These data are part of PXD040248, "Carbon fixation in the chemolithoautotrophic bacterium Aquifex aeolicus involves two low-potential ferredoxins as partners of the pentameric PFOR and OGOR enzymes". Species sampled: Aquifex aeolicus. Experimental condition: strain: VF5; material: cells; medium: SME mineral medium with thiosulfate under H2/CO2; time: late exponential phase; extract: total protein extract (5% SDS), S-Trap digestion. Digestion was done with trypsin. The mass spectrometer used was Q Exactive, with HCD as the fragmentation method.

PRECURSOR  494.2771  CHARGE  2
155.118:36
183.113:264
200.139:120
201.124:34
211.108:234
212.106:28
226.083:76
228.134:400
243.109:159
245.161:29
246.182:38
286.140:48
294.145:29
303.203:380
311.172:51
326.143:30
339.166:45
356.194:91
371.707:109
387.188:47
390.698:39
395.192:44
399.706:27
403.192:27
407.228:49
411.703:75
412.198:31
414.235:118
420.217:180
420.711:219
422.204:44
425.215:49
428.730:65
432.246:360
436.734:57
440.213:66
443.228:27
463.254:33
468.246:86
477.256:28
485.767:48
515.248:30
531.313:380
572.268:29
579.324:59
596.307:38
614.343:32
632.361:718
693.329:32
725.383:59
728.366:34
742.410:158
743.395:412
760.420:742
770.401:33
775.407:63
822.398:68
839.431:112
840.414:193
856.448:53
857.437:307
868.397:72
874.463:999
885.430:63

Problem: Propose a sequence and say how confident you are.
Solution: INQTVEGVK
Confidence: 99%

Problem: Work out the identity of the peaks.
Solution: 874.463 = y(8); 760.420 = y(7); 632.361 = y(6); 743.395 = y(7)-NH3; 228.134 = b(2); 303.203 = y(3); 531.313 = y(5); 432.246 = y(4); 857.437 = y(8)-NH3; 183.113 = internal TV-H2O; 211.108 = b(2)-NH3; 243.109 = internal NQ; 742.410 = y(7)-H2O; 200.139 = a(2); 414.235 = y(4)-H2O; 371.707 = y(7)-H2O^2; 356.194 = b(3); 440.213 = b(4)-NH3; 428.730 = y(8)-H2O^2; 856.448 = y(8)-H2O; 485.767 = parent-NH3^2; 286.140 = internal VEG; 387.188 = internal TVEG; 339.166 = b(3)-NH3; 246.182 = y(2); 201.124 = internal TV; 443.228 = internal NQTV